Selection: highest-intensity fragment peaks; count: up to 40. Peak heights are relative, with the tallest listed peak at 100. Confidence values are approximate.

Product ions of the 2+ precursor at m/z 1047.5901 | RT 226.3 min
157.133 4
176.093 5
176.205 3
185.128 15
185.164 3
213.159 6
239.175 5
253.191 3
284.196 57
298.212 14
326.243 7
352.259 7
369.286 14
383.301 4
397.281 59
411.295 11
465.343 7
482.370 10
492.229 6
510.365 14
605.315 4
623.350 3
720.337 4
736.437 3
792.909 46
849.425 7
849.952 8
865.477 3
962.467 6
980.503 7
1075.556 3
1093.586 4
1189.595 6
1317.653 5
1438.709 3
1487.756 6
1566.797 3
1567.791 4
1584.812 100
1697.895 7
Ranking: not identified

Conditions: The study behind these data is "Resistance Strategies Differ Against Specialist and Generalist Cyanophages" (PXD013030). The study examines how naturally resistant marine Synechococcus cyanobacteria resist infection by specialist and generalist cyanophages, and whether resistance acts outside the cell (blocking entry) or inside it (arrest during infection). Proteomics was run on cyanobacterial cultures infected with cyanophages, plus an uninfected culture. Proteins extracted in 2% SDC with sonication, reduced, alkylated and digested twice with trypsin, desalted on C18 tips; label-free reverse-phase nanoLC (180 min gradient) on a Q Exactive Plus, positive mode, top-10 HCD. The sample: organism: Synechococcus; treatment: cyanophage infection. The proteins were cleaved with trypsin. Peptide fragmentation: HCD.